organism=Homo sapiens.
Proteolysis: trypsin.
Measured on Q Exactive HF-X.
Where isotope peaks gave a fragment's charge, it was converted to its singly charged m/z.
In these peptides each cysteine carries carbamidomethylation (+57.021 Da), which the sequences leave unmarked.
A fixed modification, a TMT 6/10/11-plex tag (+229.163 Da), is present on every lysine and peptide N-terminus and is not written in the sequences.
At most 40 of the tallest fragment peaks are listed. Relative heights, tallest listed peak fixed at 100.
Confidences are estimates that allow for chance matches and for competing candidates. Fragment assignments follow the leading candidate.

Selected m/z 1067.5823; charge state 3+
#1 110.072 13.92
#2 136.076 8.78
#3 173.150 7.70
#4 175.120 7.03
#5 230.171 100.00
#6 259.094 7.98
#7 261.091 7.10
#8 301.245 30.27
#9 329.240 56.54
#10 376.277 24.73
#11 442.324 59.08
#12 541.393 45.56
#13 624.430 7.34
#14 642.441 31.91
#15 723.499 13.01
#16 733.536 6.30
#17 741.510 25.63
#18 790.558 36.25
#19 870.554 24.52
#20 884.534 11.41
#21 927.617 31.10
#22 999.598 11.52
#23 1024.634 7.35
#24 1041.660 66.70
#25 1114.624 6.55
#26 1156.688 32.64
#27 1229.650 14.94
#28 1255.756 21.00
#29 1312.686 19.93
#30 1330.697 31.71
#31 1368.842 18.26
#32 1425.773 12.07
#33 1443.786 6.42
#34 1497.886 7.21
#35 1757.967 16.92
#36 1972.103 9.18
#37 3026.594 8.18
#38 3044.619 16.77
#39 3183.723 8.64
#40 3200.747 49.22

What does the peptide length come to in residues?
22 residues long.

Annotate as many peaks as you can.
376.277: y1+ +K, 733.536: y2+ +K, 790.558: y3+ +G, 927.617: y4+ +H, 1041.660: y5+ +N, 1156.688: y6+ +D, 1255.756: y7+ +V, 1368.842: y8+ +L, 1497.886: y9+ +E, 1757.967: y11+ +ME, 1972.103: y13+ +TI, 329.240: b1+ +V, 442.324: b2+ +L, 541.393: b3+ +V, 642.441: b4+ +T, 741.510: b5+ +V, 870.554: b6+ +E, 999.598: b7+ +E, 1114.624: b8+ +D, 1229.650: b9+ +D, 1330.697: b10+ +T, 1443.786: b11+ +I, 1024.634: y5-NH3+, 624.430: b4-H2O+, 723.499: b5-H2O+, 1312.686: b10-H2O+, 1425.773: b11-H2O+, 301.245: a1+, 3200.747: precursor+, 259.094: internal EE, 261.091: internal ME, 110.072: H immonium, 230.171: intact tag

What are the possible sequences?
VLVTVEEDDTIMEELVDNHGKK (99%)